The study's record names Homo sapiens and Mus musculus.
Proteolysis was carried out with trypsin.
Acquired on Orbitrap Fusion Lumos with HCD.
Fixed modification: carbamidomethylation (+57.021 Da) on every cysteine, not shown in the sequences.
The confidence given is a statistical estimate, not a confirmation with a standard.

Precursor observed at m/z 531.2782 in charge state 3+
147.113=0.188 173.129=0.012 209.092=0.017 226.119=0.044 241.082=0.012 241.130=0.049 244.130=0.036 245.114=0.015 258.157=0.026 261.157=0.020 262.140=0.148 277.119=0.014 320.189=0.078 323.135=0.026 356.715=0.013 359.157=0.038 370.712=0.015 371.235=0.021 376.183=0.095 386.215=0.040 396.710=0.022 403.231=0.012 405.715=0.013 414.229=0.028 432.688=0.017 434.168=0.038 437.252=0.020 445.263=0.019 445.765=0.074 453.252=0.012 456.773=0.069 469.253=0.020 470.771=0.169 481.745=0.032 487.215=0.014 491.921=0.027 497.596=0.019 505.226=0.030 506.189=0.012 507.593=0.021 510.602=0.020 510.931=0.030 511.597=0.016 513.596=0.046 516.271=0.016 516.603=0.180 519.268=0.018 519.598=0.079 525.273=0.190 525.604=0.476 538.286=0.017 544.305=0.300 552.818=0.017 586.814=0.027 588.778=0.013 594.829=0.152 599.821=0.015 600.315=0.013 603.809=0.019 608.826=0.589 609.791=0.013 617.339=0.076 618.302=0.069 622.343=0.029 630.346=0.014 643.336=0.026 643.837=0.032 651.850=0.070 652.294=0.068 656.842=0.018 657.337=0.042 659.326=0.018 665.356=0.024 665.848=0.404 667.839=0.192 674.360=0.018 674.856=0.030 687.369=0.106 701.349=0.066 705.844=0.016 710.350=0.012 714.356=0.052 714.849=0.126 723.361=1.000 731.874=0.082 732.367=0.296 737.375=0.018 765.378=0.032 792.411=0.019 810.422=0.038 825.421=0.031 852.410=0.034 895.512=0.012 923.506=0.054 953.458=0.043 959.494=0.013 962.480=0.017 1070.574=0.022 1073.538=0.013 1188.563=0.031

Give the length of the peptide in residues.
It has 14 residues.

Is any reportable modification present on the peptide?
No modifications to list.

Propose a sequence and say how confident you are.
1. TRGAPRTSLFENDK [99%]

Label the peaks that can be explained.
723.361 = b13²⁺, 608.826 = b11²⁺, 525.604 = p-NH3³⁺, 665.848 = b12²⁺, 544.305 = b10²⁺, 667.839 = y12²⁺, 525.273 = p-H2O³⁺, 147.113 = y1, 470.771 = b9²⁺, 262.140 = y2, 714.849 = b13-NH3²⁺, 376.183 = y3, 320.189 = b6²⁺, 652.294 = y5, 923.506 = b9-NH3, 714.356 = b13-H2O²⁺, 241.130 = b2-NH3, 226.119 = int. GAP, 953.458 = y8, 657.337 = b12-NH3²⁺, 386.215 = b4, 810.422 = b8-NH3, 359.157 = y3-NH3, 244.130 = y2-H2O, 852.410 = y7, 765.378 = y6, 505.226 = y4, 622.343 = b6-NH3, 414.229 = b8²⁺, 258.157 = b2, 1070.574 = b10-NH3, 497.596 = y13³⁺, 603.809 = y10²⁺, 656.842 = b12-H2O²⁺, 659.326 = y12-NH3²⁺, 737.375 = y13-NH3²⁺, 599.821 = b11-H2O²⁺, 370.712 = b7²⁺, 245.114 = y2-NH3, 277.119 = int. FE, 487.215 = y4-H2O, 405.715 = b8-NH3²⁺, 600.315 = b11-NH3²⁺, 506.189 = int. FEND